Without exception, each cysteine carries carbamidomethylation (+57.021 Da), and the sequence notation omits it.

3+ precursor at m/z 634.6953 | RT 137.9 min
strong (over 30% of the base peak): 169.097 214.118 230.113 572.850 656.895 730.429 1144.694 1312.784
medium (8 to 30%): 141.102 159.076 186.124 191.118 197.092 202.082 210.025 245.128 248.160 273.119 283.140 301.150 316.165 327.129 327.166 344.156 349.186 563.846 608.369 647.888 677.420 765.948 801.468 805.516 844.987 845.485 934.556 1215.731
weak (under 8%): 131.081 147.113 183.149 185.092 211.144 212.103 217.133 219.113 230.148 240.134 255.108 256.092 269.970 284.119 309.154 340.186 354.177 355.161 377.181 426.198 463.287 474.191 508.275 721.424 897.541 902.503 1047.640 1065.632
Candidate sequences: {"VNSAAFPAPIEKTISKTK": 0.99}
PTMs: none; Molecular formula: C86H144N22O26; Calculated mass: 1901.0622 Da; Mass error: +1.0 ppm; Precursor neutral mass: 1901.064 Da; Order taken from the database: V1-N2, T13-I14, S15-K16
Peak annotations: y1 147.11; y2 248.16; y4 463.29; y6 677.42; y7 805.52; y8 934.56; y9 1047.64; y10 1144.69; y10 2+ 572.85; y11 1215.73; y11 2+ 608.37; y12 1312.78; y12 2+ 656.90; y13 2+ 730.43; y14 2+ 765.95; y15 2+ 801.47; y16 2+ 844.99; b2 214.12; b3 301.15; y2-H2O 230.15; y10-H2O 2+ 563.85; y12-H2O 2+ 647.89; y13-H2O 2+ 721.42; b2-NH3 197.09; b3-H2O 283.14; b4-H2O 354.18; b4-NH3 355.16; b5-NH3 426.20; a2 186.12; int(SA-CO) 131.08; int(PA-CO) 141.10; int(SA) 159.08; int(PA) 169.10; int(PI-CO) 183.15; int(AF-CO) 191.12; int(NS) 202.08; int(PI) 211.14; int(SAA-H2O) 212.10; int(FP-CO) 217.13; int(AF) 219.11; int(SAA) 230.11; int(FP) 245.13; int(NSA-H2O) 255.11; int(NSA) 273.12; int(AFP) 316.17; int(PIE) 340.19; int(NSAA) 344.16; int(SAAF) 377.18; int(PAPIE) 508.28; y16 2+ isotope 845.49

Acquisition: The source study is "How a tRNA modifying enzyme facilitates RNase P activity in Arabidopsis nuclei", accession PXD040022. Sampled organism(s): Nicotiana benthamiana. Peptides were produced with trypsin as the protease. For these measurements the instrument was Q Exactive.